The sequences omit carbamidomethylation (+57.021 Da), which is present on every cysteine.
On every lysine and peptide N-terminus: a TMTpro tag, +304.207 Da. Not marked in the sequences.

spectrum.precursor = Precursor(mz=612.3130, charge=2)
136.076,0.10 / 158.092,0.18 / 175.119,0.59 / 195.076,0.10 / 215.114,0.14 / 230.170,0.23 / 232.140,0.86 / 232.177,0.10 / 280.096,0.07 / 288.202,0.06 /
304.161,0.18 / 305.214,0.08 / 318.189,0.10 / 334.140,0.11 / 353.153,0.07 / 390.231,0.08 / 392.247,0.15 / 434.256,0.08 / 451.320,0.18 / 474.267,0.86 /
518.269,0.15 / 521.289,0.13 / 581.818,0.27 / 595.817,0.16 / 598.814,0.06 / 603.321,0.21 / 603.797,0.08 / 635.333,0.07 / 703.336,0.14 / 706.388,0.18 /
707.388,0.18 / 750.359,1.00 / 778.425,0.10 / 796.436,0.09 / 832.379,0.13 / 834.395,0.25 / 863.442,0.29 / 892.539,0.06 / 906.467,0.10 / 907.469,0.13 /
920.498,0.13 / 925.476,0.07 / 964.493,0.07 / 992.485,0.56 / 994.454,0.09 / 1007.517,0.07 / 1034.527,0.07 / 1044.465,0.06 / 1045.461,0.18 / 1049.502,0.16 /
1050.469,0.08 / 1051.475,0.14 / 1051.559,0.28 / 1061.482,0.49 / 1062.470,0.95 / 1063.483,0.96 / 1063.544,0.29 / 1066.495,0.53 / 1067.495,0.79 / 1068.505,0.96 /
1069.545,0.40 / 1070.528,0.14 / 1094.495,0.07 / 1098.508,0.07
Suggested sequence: SENDLEGR
Probability: 99%
Lower-ranked matches: none
Mods: only the fixed ones | Molecular formula: C43[13C]7H83N13[15N]2O20 | Monoisotopic mass: 1222.6114 Da | Bonds covered: 7 of 7 | From protein: 1-phosphatidylinositol 4,5-bisphosphate phosphodiesterase (Plcb4, Q91UZ1) | Taxon: Mus musculus | Measured neutral mass: 1222.611 Da
Fragment annotation:
- 158.092: y1-NH3
- 175.119: y1
- 215.114: y2-NH3
- 232.140: y2
- 305.214: intact tag
- 392.247: b1
- 474.267: y4
- 521.289: b2
- 603.797: p-NH3++
- 635.333: b3
- 703.336: y6
- 750.359: b4
- 832.379: y7
- 863.442: b5
- 964.493: a6
- 992.485: b6
- 1049.502: b7

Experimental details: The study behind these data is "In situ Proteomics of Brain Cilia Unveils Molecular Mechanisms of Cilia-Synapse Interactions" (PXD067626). The sample is from Mus musculus. Sample details: extract: streptavidin-enriched biotinylated proteins; fraction: fraction 1. The enzyme used for digestion was trypsin. Precursor fragmentation: HCD.